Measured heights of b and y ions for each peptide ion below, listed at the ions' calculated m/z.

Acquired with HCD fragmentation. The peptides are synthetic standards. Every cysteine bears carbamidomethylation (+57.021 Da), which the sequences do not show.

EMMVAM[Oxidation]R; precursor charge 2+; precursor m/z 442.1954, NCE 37
175.119 : 67 (y1), 261.090 : 31 (b2), 322.154 : 15 (y2),
393.191 : 100 (y3), 492.260 : 62 (y4), 623.300 : 31 (y5)

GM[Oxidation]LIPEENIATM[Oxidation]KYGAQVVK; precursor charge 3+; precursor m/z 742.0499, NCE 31
147.113 : 6 (y1), 173.128 : 1 (y3^2), 205.064 : 96 (b2),
246.181 : 8 (y2), 318.148 : 100 (b3), 345.250 : 4 (y3),
431.232 : 10 (b4), 473.308 : 3 (y4), 544.345 : 1 (y5),
601.367 : 7 (y6), 606.326 : 1 (y11^2), 719.890 : 3 (y13^2),
764.430 : 7 (y7), 784.411 : 5 (y14^2), 848.932 : 3 (y15^2),
892.525 : 5 (y8), 897.459 : 76 (y16^2), 954.001 : 7 (y17^2),
1010.543 : 2 (y18^2), 1039.560 : 2 (y9), 1140.608 : 6 (y10),
1211.645 : 11 (y11), 1324.729 : 2 (y12), 1438.772 : 1 (y13)

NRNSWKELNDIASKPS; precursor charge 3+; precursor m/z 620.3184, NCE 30
106.050 : 4 (y1), 203.103 : 100 (y2), 331.198 : 4 (y3),
418.230 : 4 (y4), 458.225 : 21 (b7^2), 472.226 : 4 (b4),
489.267 : 17 (y5), 514.767 : 15 (b8^2), 571.789 : 8 (b9^2),
602.351 : 8 (y6), 629.302 : 21 (b10^2), 658.306 : 23 (b5),
685.844 : 8 (b11^2), 717.378 : 8 (y7), 721.363 : 8 (b12^2),
764.879 : 6 (b13^2), 786.401 : 8 (b6), 828.926 : 33 (b14^2),
831.421 : 10 (y8), 915.443 : 6 (b7), 944.505 : 4 (y9)

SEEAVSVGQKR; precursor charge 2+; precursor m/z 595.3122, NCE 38
175.119 : 17 (y1), 217.082 : 61 (b2), 294.185 : 1 (y5^2),
303.214 : 4 (y2), 337.701 : 7 (y6^2), 346.124 : 35 (b3),
387.235 : 4 (y7^2), 417.162 : 23 (b4), 422.754 : 4 (y8^2),
431.272 : 3 (y3), 487.275 : 3 (y9^2), 488.294 : 32 (y4),
516.230 : 2 (b5), 587.362 : 21 (y5), 674.394 : 100 (y6),
773.463 : 44 (y7), 844.500 : 32 (y8), 973.543 : 23 (y9)

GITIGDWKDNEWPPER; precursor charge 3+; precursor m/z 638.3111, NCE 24
171.113 : 14 (b2), 175.119 : 4 (y1), 249.637 : 14 (y4^2),
272.160 : 22 (b3), 342.677 : 4 (y5^2), 385.245 : 2 (b4),
401.214 : 8 (y3), 442.266 : 2 (b5), 498.267 : 69 (y4),
557.293 : 3 (b6), 615.293 : 4 (b11^2), 678.820 : 15 (y10^2),
684.346 : 14 (y5), 708.333 : 3 (b12^2), 736.334 : 10 (y11^2),
743.372 : 2 (b7), 756.859 : 3 (b13^2), 764.844 : 100 (y12^2),
813.389 : 3 (y6), 821.386 : 32 (y13^2), 871.910 : 50 (y14^2),
1042.459 : 2 (y8), 1100.537 : 2 (b10), 1229.580 : 11 (b11)

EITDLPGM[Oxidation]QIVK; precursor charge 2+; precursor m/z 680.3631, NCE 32
147.113 : 4 (y1), 243.134 : 18 (b2), 246.181 : 3 (y2),
344.182 : 2 (b3), 359.265 : 2 (y3), 394.720 : 15 (y7^2),
451.262 : 5 (y8^2), 459.209 : 21 (b4), 487.324 : 3 (y4),
572.293 : 2 (b5), 634.359 : 2 (y5), 691.381 : 7 (y6),
788.433 : 100 (y7), 901.518 : 10 (y8), 1016.544 : 8 (y9),
1117.592 : 16 (y10)